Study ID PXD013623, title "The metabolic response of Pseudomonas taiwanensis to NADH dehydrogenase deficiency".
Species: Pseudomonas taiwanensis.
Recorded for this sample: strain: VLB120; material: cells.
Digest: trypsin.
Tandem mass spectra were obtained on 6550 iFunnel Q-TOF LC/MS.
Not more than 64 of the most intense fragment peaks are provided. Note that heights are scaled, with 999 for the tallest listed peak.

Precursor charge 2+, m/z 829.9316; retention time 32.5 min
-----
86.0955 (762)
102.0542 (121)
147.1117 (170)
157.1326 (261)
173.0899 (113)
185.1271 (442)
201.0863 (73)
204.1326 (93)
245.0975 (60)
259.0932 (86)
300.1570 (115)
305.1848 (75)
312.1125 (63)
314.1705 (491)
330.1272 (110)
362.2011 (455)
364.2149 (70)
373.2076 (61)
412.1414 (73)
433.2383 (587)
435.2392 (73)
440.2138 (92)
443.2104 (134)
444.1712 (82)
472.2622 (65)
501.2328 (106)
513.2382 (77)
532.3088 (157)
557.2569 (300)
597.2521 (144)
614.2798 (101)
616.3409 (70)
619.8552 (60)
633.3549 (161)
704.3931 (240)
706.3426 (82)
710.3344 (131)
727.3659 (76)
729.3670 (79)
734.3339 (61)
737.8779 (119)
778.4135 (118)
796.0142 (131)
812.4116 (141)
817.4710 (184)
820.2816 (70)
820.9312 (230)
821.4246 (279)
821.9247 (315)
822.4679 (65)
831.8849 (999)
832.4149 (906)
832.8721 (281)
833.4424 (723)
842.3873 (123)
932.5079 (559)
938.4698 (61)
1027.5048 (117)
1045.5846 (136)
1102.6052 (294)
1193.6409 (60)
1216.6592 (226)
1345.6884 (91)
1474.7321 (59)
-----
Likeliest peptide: LAEENGIDLATVAGTGK
Reliability: near certain
Alternatives: none
PTMs: none
Calculated mass: 1657.8523 Da
Mass error: -2.2 ppm
Neutral mass: 1657.849 Da
Ions assigned:
147.1117 → y1+
204.1326 → y2+
305.1848 → y3+
362.2011 → y4+
433.2383 → y5+
532.3088 → y6+
633.3549 → y7+
704.3931 → y8+
817.4710 → y9+
932.5079 → y10+
1045.5846 → y11+
1102.6052 → y12+
1216.6592 → y13+
1345.6884 → y14+
1474.7321 → y15+
737.8779 → y15++
185.1271 → b2+
314.1705 → b3+
443.2104 → b4+
557.2569 → b5+
614.2798 → b6+
727.3659 → b7+
842.3873 → b8+
616.3409 → y7-NH3+
729.3670 → y15-NH3++
597.2521 → b6-NH3+
710.3344 → b7-NH3+
157.1326 → a2+
820.9312 → p-H2O++
821.4246 → p-NH3++
173.0899 → AT internal
201.0863 → AE internal
259.0932 → EE internal
300.1570 → DLA internal
330.1272 → AEE internal
444.1712 → AEEN internal
86.0955 → imm(L/I)
102.0542 → imm(E)
821.9247 → p-NH3++ isotope